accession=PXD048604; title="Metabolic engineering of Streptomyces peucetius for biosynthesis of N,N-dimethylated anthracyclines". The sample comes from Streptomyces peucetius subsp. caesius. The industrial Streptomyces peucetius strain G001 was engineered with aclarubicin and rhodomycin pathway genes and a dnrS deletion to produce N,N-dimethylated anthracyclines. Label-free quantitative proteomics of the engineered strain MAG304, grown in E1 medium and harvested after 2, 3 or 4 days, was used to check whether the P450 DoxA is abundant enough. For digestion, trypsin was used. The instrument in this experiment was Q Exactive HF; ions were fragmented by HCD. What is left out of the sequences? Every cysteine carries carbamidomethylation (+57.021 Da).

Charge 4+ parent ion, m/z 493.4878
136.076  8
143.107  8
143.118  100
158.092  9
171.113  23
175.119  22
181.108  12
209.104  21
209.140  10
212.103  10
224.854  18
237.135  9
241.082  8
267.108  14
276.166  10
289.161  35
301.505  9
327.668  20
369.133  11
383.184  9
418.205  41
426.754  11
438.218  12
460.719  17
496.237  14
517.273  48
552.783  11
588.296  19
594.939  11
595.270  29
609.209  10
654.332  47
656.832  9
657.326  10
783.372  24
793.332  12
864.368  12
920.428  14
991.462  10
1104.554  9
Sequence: AVQEACHALAHEHVEGGR
Reliability: near certain, 98%
Also possible: -
Modifications: only the fixed ones; Monoisotopic mass: 1969.9177 Da; Cleavages seen: 12 of 17; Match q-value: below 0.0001; Order not fixed by the main ion series: A1-V2, Q3-C6
Assigned peaks: y1 175.12 | y3 289.16 | y4 418.21 | y5 517.27 | y6 654.33 | y6 2+ 327.67 | y7 783.37 | y8 920.43 | y8 2+ 460.72 | y9 991.46 | y9 2+ 496.24 | y10 1104.55 | y10 2+ 552.78 | y11 2+ 588.30 | y12 2+ 656.83 | y12 3+ 438.22 | b2 171.11 | y1-NH3 158.09 | y7-H2O 2+ 383.18 | a2 143.12 | int(HA-CO) 181.11 | int(HA) 209.10 | int(HV-CO) 209.14 | int(HV) 237.14 | int(HE) 267.11 | int(ACH) 369.13